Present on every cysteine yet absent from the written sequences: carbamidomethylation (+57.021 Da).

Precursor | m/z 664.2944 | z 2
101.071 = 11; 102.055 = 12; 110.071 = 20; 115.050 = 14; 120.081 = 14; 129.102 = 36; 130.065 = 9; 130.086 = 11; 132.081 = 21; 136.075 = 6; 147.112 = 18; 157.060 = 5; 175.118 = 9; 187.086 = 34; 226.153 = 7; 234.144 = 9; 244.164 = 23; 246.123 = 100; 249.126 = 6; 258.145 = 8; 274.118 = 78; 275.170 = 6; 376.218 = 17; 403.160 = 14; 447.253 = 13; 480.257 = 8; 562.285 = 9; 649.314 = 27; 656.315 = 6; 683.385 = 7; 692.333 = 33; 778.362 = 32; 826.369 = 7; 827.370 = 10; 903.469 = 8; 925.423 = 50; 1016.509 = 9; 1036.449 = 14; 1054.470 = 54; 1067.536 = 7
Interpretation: SWEFESDATQK
Conf.: 99%
PTMs: none | Chemical formula: C58H82N14O22 | Error: +1.1 ppm | Share of listed intensity explained: 67% | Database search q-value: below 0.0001 | From protein: DinB family protein (BATR1942_06705, A0ABM5LX61) | Residues: 11-21 | Order not fixed by the main ion series: S1-W2
Peak labels:
147.112,y1+
275.170,y2+
376.218,y3+
447.253,y4+
562.285,y5+
649.314,y6+
778.362,y7+
925.423,y8+
1054.470,y9+
274.118,b2+
403.160,b3+
129.102,y1-H2O+
130.086,y1-NH3+
258.145,y2-NH3+
1036.449,y9-H2O+
246.123,a2+
101.071,imm(Q)
102.055,imm(E)
120.081,imm(F)

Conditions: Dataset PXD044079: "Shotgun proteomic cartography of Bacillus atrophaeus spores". Species of origin: Bacillus atrophaeus ATCC 9372. Recorded for this sample: strain: ATCC 9372; material: spores; extract: SDS-PAGE single band, trypsin digest. Peptides were produced with trypsin as the protease. Spectra from Q Exactive HF.